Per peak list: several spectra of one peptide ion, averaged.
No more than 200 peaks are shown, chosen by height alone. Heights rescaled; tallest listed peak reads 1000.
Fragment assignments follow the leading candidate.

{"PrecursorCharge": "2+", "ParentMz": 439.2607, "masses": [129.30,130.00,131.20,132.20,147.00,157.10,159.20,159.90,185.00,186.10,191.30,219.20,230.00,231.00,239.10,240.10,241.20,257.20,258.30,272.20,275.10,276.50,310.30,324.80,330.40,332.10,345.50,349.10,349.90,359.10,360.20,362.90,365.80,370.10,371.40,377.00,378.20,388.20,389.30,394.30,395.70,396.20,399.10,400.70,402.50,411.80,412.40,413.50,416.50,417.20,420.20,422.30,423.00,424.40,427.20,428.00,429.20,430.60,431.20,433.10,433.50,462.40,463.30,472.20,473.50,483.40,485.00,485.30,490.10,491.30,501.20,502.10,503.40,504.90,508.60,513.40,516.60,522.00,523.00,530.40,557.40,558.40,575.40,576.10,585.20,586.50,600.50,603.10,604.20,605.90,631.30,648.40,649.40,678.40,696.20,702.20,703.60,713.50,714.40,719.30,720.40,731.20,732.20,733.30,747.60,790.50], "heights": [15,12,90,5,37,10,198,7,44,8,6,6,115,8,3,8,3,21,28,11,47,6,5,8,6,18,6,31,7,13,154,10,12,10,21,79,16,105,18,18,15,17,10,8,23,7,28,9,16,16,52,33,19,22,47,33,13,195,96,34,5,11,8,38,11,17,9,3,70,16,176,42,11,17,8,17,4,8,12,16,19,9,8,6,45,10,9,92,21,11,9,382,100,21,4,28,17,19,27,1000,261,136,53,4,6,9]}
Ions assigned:
- y1, 147.00
- y2, 275.10
- y3, 388.20
- y4, 501.20
- y5, 648.40
- y6, 719.30
- y6++, 360.20
- b2, 159.20
- b3, 230.00
- b4, 377.00
- b5, 490.10
- b6, 603.10
- b7, 731.20
- b5-H2O, 472.20
- b6-H2O, 585.20
- b7-NH3, 714.40
- a2, 131.20
- a4, 349.10
- y3 isotope, 389.30
- b5 isotope, 491.30
- y4 isotope, 502.10
- b6 isotope, 604.20
- y5 isotope, 649.40
- y6 isotope, 720.40
- b7 isotope, 732.20
Likeliest peptide: SAAFLLQK, 99%
Modifications: none
Chemical formula: C41H68N10O11
Protein match: Beta-glucuronidase (uidA, P05804)
Residues: 579-586
Species: Escherichia coli
Residues the ladder does not order: S1-A2

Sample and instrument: The material is from Escherichia coli. Fragmentation used: CID. Low-resolution MS/MS; allow 0.5 m/z on fragment masses.